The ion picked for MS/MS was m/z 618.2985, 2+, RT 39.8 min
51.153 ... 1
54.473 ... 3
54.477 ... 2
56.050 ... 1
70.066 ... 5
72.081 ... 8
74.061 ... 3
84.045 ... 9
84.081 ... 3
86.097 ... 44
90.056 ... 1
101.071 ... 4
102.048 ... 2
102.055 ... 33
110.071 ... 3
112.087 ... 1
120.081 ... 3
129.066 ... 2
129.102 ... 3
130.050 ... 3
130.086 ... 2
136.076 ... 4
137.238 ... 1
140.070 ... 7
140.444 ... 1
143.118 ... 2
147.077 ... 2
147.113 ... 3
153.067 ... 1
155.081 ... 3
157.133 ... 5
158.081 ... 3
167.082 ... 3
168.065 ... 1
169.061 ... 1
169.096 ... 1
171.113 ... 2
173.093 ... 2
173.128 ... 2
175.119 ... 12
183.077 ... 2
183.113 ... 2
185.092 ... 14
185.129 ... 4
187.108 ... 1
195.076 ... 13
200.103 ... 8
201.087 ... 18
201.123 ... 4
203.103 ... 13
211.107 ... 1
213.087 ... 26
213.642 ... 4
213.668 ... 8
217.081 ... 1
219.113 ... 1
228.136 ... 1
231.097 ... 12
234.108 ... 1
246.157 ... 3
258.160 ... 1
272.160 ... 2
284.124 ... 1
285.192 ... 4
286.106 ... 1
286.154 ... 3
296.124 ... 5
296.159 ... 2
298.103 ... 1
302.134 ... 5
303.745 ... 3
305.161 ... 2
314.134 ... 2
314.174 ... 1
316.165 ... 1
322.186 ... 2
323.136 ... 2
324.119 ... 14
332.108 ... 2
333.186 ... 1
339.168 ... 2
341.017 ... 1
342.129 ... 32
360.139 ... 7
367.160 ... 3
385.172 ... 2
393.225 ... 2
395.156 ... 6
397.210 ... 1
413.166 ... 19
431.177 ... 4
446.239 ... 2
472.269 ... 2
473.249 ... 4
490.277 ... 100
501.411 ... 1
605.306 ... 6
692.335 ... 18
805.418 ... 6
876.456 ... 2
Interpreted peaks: 175.119 is y1 +R, 322.186 is y2 +F, 393.225 is y3 +A, 490.277 is y4 +P, 605.306 is y5 +D, 692.335 is y6 +S, 805.418 is y7 +L, 876.456 is y8 +A, 231.097 is b2 +ET, 360.139 is b3 +E, 431.177 is b4 +A, 305.161 is y2-NH3, 472.269 is y4-H2O, 473.249 is y4-NH3, 213.087 is b2-H2O, 342.129 is b3-H2O, 413.166 is b4-H2O, 102.055 is a1, 203.103 is a2, 157.133 is int. AL-CO, 169.096 is int. PA, 173.093 is int. EA-CO, 173.128 is int. LS-CO, 183.077 is int. EA-H2O, 183.113 is int. LS-H2O, 185.129 is int. AL, 201.087 is int. EA, 201.123 is int. LS, 219.113 is int. AF, 272.160 is int. ALS, 284.124 is int. DPA, 302.134 is int. TEA, 316.165 is int. PAF, 70.066 is immonium P, 74.061 is immonium T, 84.045 is immonium E-H2O, 86.097 is immonium L/I, 112.087 is immonium R-NH3, 120.081 is immonium F
Call: ETEALSDPAFR - 99%
Modified residues: none; Intensity explained: 69%; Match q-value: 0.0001

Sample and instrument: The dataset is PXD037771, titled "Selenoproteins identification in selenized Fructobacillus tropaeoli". Organism of origin: Fructobacillus tropaeoli. Experimental condition: strain: CRL 2034; material: cell-free extract; medium: MRSf; time: 24 h growth; extract: size-exclusion chromatography selenium peak fraction, trypsin digest. Digest: trypsin. Measured on Q Exactive HF (HCD).